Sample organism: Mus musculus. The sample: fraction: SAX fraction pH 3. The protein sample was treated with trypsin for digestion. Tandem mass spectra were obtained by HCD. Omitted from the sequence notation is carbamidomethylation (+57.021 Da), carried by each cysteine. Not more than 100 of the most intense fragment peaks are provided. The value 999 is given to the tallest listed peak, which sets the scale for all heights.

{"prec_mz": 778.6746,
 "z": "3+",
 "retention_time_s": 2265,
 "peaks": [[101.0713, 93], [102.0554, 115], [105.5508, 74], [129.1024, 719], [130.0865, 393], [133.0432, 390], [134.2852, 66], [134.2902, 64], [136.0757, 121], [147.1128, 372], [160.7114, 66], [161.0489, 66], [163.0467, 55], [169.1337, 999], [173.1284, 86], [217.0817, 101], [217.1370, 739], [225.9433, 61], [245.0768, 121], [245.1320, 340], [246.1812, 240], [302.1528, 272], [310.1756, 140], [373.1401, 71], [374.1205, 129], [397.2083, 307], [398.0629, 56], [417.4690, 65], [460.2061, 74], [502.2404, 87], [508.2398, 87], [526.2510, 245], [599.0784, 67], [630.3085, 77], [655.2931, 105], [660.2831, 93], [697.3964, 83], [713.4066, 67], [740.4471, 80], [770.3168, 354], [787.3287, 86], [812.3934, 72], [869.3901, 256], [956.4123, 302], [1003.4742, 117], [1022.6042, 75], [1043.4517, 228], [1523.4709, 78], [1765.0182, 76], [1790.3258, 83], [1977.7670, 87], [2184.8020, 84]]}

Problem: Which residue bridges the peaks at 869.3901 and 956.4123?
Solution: gap=87.0222; residue=serine (S); residue mass=87.0320

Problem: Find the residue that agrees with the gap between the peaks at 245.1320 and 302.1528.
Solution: The gap is 57.0208, which matches glycine (G), residue mass 57.0215.

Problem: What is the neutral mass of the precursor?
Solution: From (m/z − 1.00728) × 3 we get 2333.002 Da.

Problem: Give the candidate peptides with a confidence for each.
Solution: LMGIKSEDEAGCSSVDEESYK
Confidence in the match: confident

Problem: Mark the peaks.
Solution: 147.1128 y_1 | 310.1756 y_2 | 397.2083 y_3 | 526.2510 y_4 | 655.2931 y_5 | 770.3168 y_6 | 869.3901 y_7 | 956.4123 y_8 | 1043.4517 y_9 | 245.1320 b_2 | 302.1528 b_3 | 1003.4742 b_9 | 502.2404 b_9++ | 129.1024 y_1-H2O | 130.0865 y_1-NH3 | 508.2398 y_4-H2O | 217.1370 a_2 | 217.0817 int SE | 245.0768 int ED | 374.1205 int EDE | 460.2061 int KSED | 102.0554 Imm-E | 133.0432 Imm-C(cam) | 136.0757 Imm-Y

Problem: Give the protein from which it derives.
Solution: Arginine/serine-rich coiled-coil protein 2 (Rsrc2, A2RTL5), residues 313 to 333.

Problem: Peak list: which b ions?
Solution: b2, b3 and b9.